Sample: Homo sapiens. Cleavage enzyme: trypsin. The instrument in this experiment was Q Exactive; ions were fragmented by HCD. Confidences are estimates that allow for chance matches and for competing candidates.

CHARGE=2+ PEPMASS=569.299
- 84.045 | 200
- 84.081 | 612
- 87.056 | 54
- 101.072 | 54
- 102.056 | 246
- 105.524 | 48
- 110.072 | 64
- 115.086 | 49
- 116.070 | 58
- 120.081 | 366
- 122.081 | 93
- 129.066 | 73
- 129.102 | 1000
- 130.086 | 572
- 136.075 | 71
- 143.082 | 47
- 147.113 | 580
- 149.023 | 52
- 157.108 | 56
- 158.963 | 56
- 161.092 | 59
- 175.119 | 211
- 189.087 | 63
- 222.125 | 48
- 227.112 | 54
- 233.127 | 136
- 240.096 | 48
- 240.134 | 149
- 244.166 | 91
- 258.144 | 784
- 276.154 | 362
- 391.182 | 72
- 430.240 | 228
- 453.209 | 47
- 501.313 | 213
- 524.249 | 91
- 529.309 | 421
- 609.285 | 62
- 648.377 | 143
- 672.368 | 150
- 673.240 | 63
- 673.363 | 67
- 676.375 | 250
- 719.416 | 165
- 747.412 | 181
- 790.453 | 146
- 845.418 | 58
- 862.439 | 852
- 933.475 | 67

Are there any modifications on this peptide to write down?
No modification to report.

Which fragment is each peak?
y1+ at 147.113, y2+ at 276.154, y3+ at 391.182, y5+ at 609.285, b4+ at 430.240, b5+ at 529.309, b6+ at 676.375, b7+ at 747.412, b8+ at 862.439, y1-H2O+ at 129.102, y1-NH3+ at 130.086, y2-H2O+ at 258.144, b2-NH3+ at 227.112, b8-NH3+ at 845.418, a5+ at 501.313, a6+ at 648.377, a7+ at 719.416, E-H2O immonium at 84.045, K-NH3 immonium at 84.081, E immonium at 102.056, F immonium at 120.081

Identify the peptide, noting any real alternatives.
RSSVVFADEK
Match confidence: 0.99
Close rivals: nothing close